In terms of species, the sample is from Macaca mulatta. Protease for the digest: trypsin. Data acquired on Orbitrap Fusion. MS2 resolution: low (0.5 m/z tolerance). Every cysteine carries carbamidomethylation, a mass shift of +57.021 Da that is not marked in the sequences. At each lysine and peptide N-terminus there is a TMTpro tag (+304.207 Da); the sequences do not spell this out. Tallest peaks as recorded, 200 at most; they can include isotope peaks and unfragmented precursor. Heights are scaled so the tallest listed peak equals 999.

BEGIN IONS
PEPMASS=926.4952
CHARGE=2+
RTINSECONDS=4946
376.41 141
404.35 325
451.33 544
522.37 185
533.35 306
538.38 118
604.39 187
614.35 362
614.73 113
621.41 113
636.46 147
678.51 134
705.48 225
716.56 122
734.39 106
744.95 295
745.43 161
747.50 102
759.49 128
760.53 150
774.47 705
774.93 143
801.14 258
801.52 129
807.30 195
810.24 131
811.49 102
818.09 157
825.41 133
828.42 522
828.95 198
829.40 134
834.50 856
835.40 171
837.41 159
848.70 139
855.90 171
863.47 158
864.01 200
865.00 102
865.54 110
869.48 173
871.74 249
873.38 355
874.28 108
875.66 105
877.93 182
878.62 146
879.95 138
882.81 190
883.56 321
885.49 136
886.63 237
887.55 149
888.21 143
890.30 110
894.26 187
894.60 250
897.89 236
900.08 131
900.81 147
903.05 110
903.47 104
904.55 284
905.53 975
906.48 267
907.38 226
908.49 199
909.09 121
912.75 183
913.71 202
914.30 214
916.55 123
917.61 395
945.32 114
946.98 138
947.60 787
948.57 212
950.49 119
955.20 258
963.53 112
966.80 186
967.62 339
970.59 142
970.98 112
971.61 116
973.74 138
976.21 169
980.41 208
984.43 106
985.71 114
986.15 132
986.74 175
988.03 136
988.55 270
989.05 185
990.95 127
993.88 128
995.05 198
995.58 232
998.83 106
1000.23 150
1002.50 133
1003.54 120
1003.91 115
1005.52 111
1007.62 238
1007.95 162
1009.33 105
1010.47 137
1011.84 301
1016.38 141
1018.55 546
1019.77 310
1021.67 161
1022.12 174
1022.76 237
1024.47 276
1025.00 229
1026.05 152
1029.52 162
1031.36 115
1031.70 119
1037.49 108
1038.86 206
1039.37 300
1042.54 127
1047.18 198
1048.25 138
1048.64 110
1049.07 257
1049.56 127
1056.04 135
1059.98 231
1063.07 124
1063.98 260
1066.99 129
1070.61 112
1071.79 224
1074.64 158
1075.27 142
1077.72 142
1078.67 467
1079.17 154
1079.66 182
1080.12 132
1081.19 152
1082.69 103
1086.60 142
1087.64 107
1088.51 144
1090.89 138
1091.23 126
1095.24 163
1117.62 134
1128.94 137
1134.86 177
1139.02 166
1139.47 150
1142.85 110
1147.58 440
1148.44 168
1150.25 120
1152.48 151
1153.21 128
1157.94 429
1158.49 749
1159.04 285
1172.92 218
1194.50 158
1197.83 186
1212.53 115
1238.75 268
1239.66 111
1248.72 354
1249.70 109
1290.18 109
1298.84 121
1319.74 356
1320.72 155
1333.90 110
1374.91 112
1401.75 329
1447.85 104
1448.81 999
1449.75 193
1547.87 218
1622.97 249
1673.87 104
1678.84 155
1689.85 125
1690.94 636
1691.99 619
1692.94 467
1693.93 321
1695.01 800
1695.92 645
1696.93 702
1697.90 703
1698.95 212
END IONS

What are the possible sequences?
1. VEATEIMCYK (0.99)

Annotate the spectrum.
1448.81 [y9], 905.53 [y4], 834.50 [b5], 947.60 [b6], 774.47 [y3], 1018.55 [y5], 451.33 [y1], 1078.67 [b7], 1147.58 [y6], 917.61 [parent-18^2], 614.35 [y2], 1319.74 [y8], 1248.72 [y7], 1401.75 [b9], 404.35 [b1], 533.35 [b2], 1238.75 [b8], 906.48 [y4 13C], 705.48 [b4], 948.57 [b6 13C], 1449.75 [y9 13C], 604.39 [b3], 835.40 [b5 13C], 1148.44 [y6 13C], 1320.72 [y8 13C], 376.41 [a1], 1239.66 [b8 13C], 1249.70 [y7 13C]

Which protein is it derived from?
Prostate and testis expressed 2 (PATE2, A0A1D5QFY0), residues 41 to 50.

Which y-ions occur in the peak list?
y1, y2, y3, y4, y5, y6, y7, y8 and y9.

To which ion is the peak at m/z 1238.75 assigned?
The peak at m/z 1238.75 comes from b8, that is, the first 8 residues (VEATEIMC), charge 1+.